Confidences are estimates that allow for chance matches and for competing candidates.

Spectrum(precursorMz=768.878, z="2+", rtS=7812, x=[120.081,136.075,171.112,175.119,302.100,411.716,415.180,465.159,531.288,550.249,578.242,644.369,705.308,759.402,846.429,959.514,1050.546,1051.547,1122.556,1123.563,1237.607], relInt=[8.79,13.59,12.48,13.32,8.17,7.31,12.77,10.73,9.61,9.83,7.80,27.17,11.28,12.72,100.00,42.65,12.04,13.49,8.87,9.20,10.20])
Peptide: IGEDYISDLDQLR
Confidence: very strong, 99%
PTMs: none | Explained intensity: 80% | Bond coverage: 9 of 12 | Measured neutral mass: 1535.741 Da | Stretches of unproven order: I1-G2, D10-L12
Peaks accounted for: 136.08 [Y immonium], 171.11 [b(2)], 175.12 [y(1)], 302.10 [GED internal], 415.18 [b(4)], 465.16 [GEDY internal], 531.29 [y(4)], 550.25 [a(5)], 578.24 [b(5)], 644.37 [y(5)], 759.40 [y(6)], 846.43 [y(7)], 959.51 [y(8)], 1237.61 [y(10)]

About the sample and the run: The sample derives from Mus musculus. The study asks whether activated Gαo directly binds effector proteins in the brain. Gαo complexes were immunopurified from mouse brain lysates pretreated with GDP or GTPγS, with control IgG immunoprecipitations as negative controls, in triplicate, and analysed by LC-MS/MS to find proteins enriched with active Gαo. The proteins had been digested by trypsin. The spectra were recorded on Q Exactive Plus.